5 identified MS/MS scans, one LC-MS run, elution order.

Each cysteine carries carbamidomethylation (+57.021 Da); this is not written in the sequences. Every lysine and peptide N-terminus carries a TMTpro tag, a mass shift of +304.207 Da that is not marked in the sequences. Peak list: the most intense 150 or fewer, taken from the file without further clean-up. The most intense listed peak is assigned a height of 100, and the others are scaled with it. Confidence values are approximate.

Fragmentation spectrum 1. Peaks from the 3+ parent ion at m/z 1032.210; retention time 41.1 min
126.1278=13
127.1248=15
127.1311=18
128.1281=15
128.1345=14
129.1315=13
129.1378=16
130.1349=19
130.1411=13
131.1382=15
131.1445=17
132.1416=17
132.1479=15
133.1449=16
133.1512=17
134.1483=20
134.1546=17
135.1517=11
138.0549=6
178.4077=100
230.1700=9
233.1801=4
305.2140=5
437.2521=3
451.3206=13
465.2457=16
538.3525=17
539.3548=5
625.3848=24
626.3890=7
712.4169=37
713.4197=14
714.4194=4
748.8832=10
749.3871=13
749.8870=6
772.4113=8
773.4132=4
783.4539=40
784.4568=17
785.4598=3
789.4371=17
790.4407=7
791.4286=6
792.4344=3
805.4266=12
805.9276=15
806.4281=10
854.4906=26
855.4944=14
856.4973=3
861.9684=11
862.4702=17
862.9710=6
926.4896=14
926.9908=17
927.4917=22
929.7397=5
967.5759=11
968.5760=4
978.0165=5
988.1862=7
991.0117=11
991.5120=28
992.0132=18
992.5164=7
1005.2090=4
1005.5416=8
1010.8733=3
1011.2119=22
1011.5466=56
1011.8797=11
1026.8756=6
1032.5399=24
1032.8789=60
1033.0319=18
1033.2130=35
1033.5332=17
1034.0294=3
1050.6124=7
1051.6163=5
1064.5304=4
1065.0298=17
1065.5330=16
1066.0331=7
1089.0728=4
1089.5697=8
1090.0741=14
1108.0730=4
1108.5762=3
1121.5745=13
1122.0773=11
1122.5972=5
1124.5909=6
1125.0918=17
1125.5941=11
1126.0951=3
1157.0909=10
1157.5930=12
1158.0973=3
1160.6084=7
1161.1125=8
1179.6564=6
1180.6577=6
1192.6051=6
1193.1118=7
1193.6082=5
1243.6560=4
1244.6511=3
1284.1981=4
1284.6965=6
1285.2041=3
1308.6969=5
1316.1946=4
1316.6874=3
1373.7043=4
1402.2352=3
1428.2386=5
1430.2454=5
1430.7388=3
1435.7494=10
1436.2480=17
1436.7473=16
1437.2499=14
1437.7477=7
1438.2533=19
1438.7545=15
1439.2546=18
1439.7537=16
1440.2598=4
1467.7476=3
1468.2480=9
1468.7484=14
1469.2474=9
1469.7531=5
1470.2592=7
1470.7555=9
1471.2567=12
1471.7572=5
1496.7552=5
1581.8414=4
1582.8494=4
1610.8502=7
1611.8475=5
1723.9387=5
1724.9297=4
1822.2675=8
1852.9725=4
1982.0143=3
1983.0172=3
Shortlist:
* CPARPPPSGSQGLLEEM(+15.99)LAASSSK (very strong)
Bonds covered: 14 of 23
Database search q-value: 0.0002
Taxon: Homo sapiens
Assignments:
  126.1278 reporter ion
  127.1248 reporter ion
  127.1311 reporter ion
  128.1281 reporter ion
  128.1345 reporter ion
  129.1315 reporter ion
  129.1378 reporter ion
  130.1349 reporter ion
  130.1411 reporter ion
  131.1382 reporter ion
  131.1445 reporter ion
  132.1416 reporter ion
  132.1479 reporter ion
  133.1449 reporter ion
  133.1512 reporter ion
  134.1483 reporter ion
  134.1546 reporter ion
  135.1517 reporter ion
  305.2140 cleaved tag
  437.2521 a1
  451.3206 y1
  465.2457 b1
  538.3525 y2
  539.3548 y2+i
  625.3848 y3
  626.3890 y3+i
  712.4169 y4
  713.4197 y4+i
  714.4194 y4+2i
  748.8832 b12^2
  749.3871 b12^2+i
  749.8870 b12^2+2i
  772.4113 b4-17
  773.4132 b4-17+i
  783.4539 y5
  784.4568 y5+i
  785.4598 y5+2i
  789.4371 b4
  790.4407 b4+i
  791.4286 y12-17^2
  805.4266 b13^2
  805.9276 b13^2+i
  806.4281 b13^2+2i
  854.4906 y6
  855.4944 y6+i
  856.4973 y6+2i
  861.9684 b14^2
  862.4702 b14^2+i
  862.9710 b14^2+2i
  926.4896 b15^2
  926.9908 b15^2+i
  927.4917 b15^2+2i
  967.5759 y7
  968.5760 y7+i
  991.0117 b16^2
  1010.8733 precursor-64^3
  1050.6124 y8-64
  1051.6163 y8-64+i
  1064.5304 b17^2
  1179.6564 y9-64
  1180.6577 y9-64+i
  1243.6560 y9
  1244.6511 y9+i
  1308.6969 y10-64
  1496.7552 b12
  1581.8414 y12-17
  1582.8494 y12-17+i
  1852.9725 y15-18

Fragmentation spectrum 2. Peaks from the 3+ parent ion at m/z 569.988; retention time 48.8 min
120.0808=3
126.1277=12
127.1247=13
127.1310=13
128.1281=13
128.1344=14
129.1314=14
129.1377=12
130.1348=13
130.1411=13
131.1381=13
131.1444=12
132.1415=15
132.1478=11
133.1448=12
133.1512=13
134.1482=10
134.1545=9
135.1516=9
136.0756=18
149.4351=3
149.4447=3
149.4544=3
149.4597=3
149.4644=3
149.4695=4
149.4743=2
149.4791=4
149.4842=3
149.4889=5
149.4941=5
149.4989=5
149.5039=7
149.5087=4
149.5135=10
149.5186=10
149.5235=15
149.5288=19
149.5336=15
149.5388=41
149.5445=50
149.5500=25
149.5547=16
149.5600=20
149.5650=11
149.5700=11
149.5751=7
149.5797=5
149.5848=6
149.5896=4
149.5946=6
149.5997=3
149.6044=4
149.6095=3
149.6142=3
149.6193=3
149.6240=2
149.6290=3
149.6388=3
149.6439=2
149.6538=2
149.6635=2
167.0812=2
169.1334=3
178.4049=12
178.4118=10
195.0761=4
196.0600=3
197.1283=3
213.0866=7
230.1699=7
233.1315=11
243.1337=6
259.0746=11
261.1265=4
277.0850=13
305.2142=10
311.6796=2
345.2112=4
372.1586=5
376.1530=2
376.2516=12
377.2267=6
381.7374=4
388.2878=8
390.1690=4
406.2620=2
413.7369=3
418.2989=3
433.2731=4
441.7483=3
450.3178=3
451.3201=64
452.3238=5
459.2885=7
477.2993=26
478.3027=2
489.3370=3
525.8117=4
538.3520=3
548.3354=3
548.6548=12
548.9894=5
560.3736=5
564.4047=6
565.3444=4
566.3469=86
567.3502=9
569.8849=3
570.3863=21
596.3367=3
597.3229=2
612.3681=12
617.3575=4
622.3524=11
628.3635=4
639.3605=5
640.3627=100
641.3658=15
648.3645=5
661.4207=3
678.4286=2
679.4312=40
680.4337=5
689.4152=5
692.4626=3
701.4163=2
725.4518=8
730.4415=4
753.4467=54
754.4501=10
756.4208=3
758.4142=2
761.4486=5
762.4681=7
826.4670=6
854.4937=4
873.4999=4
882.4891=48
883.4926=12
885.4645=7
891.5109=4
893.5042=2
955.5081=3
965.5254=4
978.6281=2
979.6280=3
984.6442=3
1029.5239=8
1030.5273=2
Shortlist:
* ATYLEM(+15.99)LDK (very strong)
Bonds covered: 8 of 8
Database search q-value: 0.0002
Taxon: Homo sapiens
Assignments:
  126.1277 reporter ion
  127.1247 reporter ion
  127.1310 reporter ion
  128.1281 reporter ion
  128.1344 reporter ion
  129.1314 reporter ion
  129.1377 reporter ion
  130.1348 reporter ion
  130.1411 reporter ion
  131.1381 reporter ion
  131.1444 reporter ion
  132.1415 reporter ion
  132.1478 reporter ion
  133.1448 reporter ion
  133.1512 reporter ion
  134.1482 reporter ion
  134.1545 reporter ion
  135.1516 reporter ion
  136.0756 imm(Y)
  233.1315 internal-M(+15.99)L-28
  243.1337 internal-LE
  259.0746 internal-EM(+15.99)-18
  261.1265 internal-M(+15.99)L
  277.0850 internal-EM(+15.99)
  305.2142 cleaved tag
  372.1586 internal-LEM(+15.99)-18
  376.1530 internal-M(+15.99)LD
  376.2516 b1
  381.7374 y4-64^2
  390.1690 internal-LEM(+15.99)
  413.7369 y4^2
  451.3201 y1
  452.3238 y1+i
  459.2885 b2-18
  477.2993 b2
  478.3027 b2+i
  548.3354 y2-18
  548.6548 precursor-64^3
  548.9894 precursor-64^3+i
  566.3469 y2
  567.3502 y2+i
  612.3681 a3
  622.3524 b3-18
  640.3627 b3
  641.3658 b3+i
  661.4207 y3-18
  679.4312 y3
  680.4337 y3+i
  725.4518 a4
  753.4467 b4
  754.4501 b4+i
  762.4681 y4-64
  826.4670 y4
  854.4937 a5
  882.4891 b5
  883.4926 b5+i
  891.5109 y5-64
  955.5081 y5
  965.5254 b6-64
  1029.5239 b6
  1030.5273 b6+i

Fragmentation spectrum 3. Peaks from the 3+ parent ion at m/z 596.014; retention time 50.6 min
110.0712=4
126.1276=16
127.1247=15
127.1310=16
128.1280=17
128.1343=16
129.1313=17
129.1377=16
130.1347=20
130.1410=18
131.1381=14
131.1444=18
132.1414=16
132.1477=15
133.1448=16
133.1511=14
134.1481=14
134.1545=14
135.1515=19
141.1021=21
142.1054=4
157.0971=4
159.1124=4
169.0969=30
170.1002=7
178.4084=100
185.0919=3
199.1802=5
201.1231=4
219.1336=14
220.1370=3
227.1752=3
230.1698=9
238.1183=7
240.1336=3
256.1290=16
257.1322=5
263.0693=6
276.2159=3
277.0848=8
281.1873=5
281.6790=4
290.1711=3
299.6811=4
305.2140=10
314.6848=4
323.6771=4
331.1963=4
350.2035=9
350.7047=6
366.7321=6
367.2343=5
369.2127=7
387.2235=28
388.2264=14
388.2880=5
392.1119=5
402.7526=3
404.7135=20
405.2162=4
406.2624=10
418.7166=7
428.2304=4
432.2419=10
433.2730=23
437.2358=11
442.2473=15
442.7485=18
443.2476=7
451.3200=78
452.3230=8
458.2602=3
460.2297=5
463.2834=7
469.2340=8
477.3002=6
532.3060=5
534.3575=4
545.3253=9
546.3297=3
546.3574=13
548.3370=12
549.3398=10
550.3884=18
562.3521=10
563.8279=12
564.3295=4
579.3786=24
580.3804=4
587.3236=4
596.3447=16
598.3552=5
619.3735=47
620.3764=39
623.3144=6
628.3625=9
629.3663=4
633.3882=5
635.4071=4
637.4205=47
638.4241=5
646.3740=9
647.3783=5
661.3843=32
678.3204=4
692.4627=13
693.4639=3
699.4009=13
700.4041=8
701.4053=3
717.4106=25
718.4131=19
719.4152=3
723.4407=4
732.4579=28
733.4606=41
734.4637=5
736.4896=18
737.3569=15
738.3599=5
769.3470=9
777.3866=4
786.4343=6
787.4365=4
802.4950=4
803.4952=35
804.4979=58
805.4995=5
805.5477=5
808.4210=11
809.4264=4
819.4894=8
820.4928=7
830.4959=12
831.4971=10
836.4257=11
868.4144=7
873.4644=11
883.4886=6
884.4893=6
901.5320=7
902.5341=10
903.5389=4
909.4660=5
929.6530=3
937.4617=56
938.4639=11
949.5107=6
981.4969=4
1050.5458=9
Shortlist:
* QLDM(+15.99)ELVSVK (very strong)
Bonds covered: 9 of 9
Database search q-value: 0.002
Taxon: Homo sapiens
Assignments:
  126.1276 reporter ion
  127.1247 reporter ion
  127.1310 reporter ion
  128.1280 reporter ion
  128.1343 reporter ion
  129.1313 reporter ion
  129.1377 reporter ion
  130.1347 reporter ion
  130.1410 reporter ion
  131.1381 reporter ion
  131.1444 reporter ion
  132.1414 reporter ion
  132.1477 reporter ion
  133.1448 reporter ion
  133.1511 reporter ion
  134.1481 reporter ion
  134.1545 reporter ion
  135.1515 reporter ion
  305.2140 cleaved tag
  392.1119 internal-DM(+15.99)E
  433.2730 b1
  451.3200 y1
  452.3230 y1+i
  546.3574 b2
  550.3884 y2
  633.3882 a3
  637.4205 y3
  638.4241 y3+i
  661.3843 b3
  736.4896 y4
  808.4210 b4
  809.4264 b4+i
  873.4644 b5-64
  909.4660 a5
  937.4617 b5
  938.4639 b5+i
  1050.5458 b6

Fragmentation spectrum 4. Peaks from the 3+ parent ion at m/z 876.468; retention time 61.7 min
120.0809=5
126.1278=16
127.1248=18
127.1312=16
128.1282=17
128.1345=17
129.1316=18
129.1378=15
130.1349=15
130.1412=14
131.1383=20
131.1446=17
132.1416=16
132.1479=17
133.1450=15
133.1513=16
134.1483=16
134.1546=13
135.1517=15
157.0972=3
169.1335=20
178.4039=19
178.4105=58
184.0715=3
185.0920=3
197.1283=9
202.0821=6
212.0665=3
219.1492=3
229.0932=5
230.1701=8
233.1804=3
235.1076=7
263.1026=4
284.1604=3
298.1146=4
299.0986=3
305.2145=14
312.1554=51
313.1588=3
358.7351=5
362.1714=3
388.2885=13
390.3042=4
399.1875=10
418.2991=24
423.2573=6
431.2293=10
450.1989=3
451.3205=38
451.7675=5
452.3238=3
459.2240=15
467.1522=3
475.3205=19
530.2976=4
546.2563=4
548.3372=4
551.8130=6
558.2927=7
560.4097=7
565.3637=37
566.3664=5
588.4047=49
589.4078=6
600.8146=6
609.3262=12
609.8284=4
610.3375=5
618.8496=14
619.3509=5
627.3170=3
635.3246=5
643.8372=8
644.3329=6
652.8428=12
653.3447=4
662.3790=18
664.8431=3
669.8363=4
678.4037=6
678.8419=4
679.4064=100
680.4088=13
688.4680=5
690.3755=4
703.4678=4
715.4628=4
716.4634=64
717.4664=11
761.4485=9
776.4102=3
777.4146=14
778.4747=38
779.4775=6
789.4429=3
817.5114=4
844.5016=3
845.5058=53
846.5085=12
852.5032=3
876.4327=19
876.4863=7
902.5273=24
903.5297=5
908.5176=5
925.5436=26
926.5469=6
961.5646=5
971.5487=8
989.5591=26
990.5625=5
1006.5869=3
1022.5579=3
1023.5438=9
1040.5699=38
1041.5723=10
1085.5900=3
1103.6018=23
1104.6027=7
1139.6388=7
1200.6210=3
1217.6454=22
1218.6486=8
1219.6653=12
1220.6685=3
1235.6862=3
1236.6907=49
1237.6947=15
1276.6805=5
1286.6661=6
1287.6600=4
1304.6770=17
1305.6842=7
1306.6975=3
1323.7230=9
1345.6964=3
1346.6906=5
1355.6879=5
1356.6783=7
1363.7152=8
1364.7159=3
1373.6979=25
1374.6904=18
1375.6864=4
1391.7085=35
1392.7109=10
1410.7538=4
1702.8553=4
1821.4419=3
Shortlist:
* LGLQEGSNNSSPVDFVNNK (very strong)
Bonds covered: 18 of 18
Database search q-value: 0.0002
Taxon: Homo sapiens
Assignments:
  120.0809 imm(F)
  126.1278 reporter ion
  127.1248 reporter ion
  127.1312 reporter ion
  128.1282 reporter ion
  128.1345 reporter ion
  129.1316 reporter ion
  129.1378 reporter ion
  130.1349 reporter ion
  130.1412 reporter ion
  131.1383 reporter ion
  131.1446 reporter ion
  132.1416 reporter ion
  132.1479 reporter ion
  133.1450 reporter ion
  133.1513 reporter ion
  134.1483 reporter ion
  134.1546 reporter ion
  135.1517 reporter ion
  157.0972 internal-SP-28
  169.1335 internal-PV-28
  184.0715 internal-SN-18
  185.0920 internal-SP
  197.1283 internal-PV
  202.0821 internal-SN
  229.0932 internal-NN
  235.1076 internal-DF-28
  263.1026 internal-DF
  284.1604 internal-SPV
  305.2145 cleaved tag
  312.1554 internal-PVD
  313.1588 internal-PVD+i
  362.1714 internal-VDF
  390.3042 a1
  399.1875 internal-SPVD
  418.2991 b1
  451.3205 y1
  452.3238 y1+i
  459.2240 internal-PVDF
  475.3205 b2
  548.3372 y2-17
  558.2927 internal-PVDFV
  560.4097 a3
  565.3637 y2
  566.3664 y2+i
  588.4047 b3
  589.4078 b3+i
  610.3375 y8-17^2
  618.8496 y8^2
  619.3509 y8^2+i
  662.3790 y3-17
  679.4064 y3
  680.4088 y3+i
  688.4680 a4
  716.4634 b4
  717.4664 b4+i
  761.4485 y4-17
  778.4747 y4
  779.4775 y4+i
  817.5114 a5
  845.5058 b5
  846.5085 b5+i
  902.5273 b6
  903.5297 b6+i
  908.5176 y5-17
  925.5436 y5
  926.5469 y5+i
  961.5646 a7
  971.5487 b7-18
  989.5591 b7
  990.5625 b7+i
  1022.5579 y6-18
  1023.5438 y6-17
  1040.5699 y6
  1041.5723 y6+i
  1085.5900 b8-18
  1103.6018 b8
  1104.6027 b8+i
  1139.6388 y7
  1200.6210 b9-17
  1217.6454 b9
  1218.6486 b9+i
  1219.6653 y8-17
  1220.6685 y8-17+i
  1236.6907 y8
  1237.6947 y8+i
  1276.6805 a10
  1286.6661 b10-18
  1287.6600 b10-18+i
  1304.6770 b10
  1305.6842 b10+i
  1306.6975 b10+2i
  1323.7230 y9
  1363.7152 a11
  1364.7159 a11+i
  1373.6979 b11-18
  1374.6904 b11-18+i
  1375.6864 b11-18+2i
  1391.7085 b11
  1392.7109 b11+i
  1410.7538 y10
  1702.8553 b14

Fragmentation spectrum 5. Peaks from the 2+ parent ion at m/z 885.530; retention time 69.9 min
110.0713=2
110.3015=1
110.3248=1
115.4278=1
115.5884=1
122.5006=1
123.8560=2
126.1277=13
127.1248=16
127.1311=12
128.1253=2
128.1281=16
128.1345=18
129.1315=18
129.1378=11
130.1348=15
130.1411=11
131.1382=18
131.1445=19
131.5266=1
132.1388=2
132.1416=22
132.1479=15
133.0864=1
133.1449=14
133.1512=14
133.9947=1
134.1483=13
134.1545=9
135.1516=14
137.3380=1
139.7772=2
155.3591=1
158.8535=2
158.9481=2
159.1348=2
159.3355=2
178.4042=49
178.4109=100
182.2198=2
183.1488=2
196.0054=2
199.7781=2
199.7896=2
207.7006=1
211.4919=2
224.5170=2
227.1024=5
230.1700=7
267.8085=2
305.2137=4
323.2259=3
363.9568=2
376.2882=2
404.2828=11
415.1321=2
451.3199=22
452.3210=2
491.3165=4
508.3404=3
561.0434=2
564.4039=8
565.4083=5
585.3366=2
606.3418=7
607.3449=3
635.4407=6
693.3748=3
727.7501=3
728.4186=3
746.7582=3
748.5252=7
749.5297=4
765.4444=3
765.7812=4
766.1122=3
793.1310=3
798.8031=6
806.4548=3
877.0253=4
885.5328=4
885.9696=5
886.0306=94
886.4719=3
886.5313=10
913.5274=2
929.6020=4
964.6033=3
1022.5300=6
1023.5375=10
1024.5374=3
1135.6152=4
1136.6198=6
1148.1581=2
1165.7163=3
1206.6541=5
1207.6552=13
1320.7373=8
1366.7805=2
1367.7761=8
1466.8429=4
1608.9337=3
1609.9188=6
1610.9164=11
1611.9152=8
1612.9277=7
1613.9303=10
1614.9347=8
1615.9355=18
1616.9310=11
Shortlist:
* VSDSLTDLALK (very strong)
Bonds covered: 9 of 10
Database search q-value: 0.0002
Taxon: Homo sapiens
Assignments:
  126.1277 reporter ion
  127.1248 reporter ion
  127.1311 reporter ion
  128.1253 reporter ion
  128.1281 reporter ion
  128.1345 reporter ion
  129.1315 reporter ion
  129.1378 reporter ion
  130.1348 reporter ion
  130.1411 reporter ion
  131.1382 reporter ion
  131.1445 reporter ion
  132.1388 reporter ion
  132.1416 reporter ion
  132.1479 reporter ion
  133.1449 reporter ion
  133.1512 reporter ion
  134.1483 reporter ion
  134.1545 reporter ion
  135.1516 reporter ion
  305.2137 cleaved tag
  376.2882 a1
  404.2828 b1
  451.3199 y1
  452.3210 y1+i
  491.3165 b2
  564.4039 y2
  565.4083 y2+i
  606.3418 b3
  607.3449 b3+i
  635.4407 y3
  693.3748 b4
  748.5252 y4
  749.5297 y4+i
  806.4548 b5
  885.5328 precursor^2
  964.6033 y6
  1022.5300 b7
  1135.6152 b8
  1206.6541 b9
  1366.7805 y10

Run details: Organism: Homo sapiens. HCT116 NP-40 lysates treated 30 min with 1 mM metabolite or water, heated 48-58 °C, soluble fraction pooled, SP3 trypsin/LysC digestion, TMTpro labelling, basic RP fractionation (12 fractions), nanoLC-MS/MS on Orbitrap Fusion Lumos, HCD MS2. Protease used: trypsin. Instrument: Orbitrap Fusion Lumos; fragmentation: HCD.